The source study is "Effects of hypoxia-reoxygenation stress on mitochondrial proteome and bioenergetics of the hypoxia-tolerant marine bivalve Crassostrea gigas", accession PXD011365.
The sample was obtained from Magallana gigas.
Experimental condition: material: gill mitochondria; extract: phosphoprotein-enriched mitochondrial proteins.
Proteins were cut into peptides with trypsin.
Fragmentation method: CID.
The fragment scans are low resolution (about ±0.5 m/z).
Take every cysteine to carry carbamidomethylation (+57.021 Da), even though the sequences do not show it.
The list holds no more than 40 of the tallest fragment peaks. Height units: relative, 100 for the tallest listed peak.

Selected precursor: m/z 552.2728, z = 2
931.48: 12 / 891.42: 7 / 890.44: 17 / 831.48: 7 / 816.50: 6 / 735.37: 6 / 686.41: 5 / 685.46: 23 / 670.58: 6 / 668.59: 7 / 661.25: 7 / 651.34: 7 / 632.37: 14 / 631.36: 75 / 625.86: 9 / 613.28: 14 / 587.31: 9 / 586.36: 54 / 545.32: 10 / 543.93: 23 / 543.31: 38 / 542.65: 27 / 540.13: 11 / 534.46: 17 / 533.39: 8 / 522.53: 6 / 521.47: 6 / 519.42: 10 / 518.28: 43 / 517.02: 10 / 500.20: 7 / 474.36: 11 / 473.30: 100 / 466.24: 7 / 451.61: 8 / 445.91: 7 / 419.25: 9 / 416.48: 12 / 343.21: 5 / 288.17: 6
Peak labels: 288.17 = b3 | 343.21 = y7(2+) | 419.25 = b4 | 466.24 = y9(2+) | 473.30 = y5 | 474.36 = y5 13C | 500.20 = b5-H2O | 517.02 = y10(2+) | 518.28 = b5 | 519.42 = b5 13C | 543.31 = p-H2O(2+) | 586.36 = y6 | 587.31 = y6 13C | 613.28 = b6-H2O | 631.36 = b6 | 632.37 = b6 13C | 685.46 = y7 | 686.41 = y7 13C | 816.50 = y8 | 931.48 = y9
Top candidate: ATDMVIPGN[Deamidated]GK (prob. 90%)
Formula: C46H78N12O17S | Calculated mass: 1102.5329 Da | Precursor mass error: -1.6 ppm | Matched intensity: 69% | Bond coverage: 6 of 10 | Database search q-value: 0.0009